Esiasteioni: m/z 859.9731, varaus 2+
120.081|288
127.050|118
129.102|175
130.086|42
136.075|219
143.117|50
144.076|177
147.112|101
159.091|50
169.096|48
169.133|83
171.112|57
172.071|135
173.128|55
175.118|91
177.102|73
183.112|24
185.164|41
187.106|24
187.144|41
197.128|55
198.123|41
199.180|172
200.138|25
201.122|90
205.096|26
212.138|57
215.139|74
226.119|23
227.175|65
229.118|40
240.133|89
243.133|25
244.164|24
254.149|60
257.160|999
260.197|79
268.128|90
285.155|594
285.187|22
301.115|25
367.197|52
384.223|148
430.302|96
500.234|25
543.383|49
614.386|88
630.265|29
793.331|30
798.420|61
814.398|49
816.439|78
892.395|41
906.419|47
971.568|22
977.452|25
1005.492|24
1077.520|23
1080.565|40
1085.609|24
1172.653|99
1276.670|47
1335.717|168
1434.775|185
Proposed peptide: (cam)-NIVYSNIDEAIAVLK
Confidence in the match: 85%
Close rivals: something else (prob. 15%)
Mods: carbamidomethylation on the N-terminus; Monoisotopic mass: 1717.9251 Da; Explained intensity: 61%; Bond coverage: 10 of 14; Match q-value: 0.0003; From protein: Large ribosomal subunit protein uL1c (rpl1, A0T0C1); Location: 17-31; Taxon: Phaeodactylum tricornutum; Observed mass: 1717.932 Da; Residues whose order the peaks leave open: I7-A10, A12-V13
What each peak is: y1-H2O (129.102), y1-NH3 (130.086), imm. Y (136.075), internal-AV-CO (143.117), a1 (144.076), y1 (147.112), internal-AV (171.112), b1 (172.071), internal-ID-CO (201.122), internal-ID (229.118), a2 (257.160), y2 (260.197), b2-NH3 (268.128), b2 (285.155), b3-NH3 (367.197), b3 (384.223), y4 (430.302), y5 (543.383), y9 (971.568), y10 (1085.609), y11 (1172.653), y12 (1335.717), y13 (1434.775)

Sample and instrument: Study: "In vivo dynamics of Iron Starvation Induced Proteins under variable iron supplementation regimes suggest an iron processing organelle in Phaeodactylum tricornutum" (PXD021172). Origin (species): Phaeodactylum tricornutum. Sample details: material: cells. The protease here was trypsin. The instrument used was Q Exactive Plus.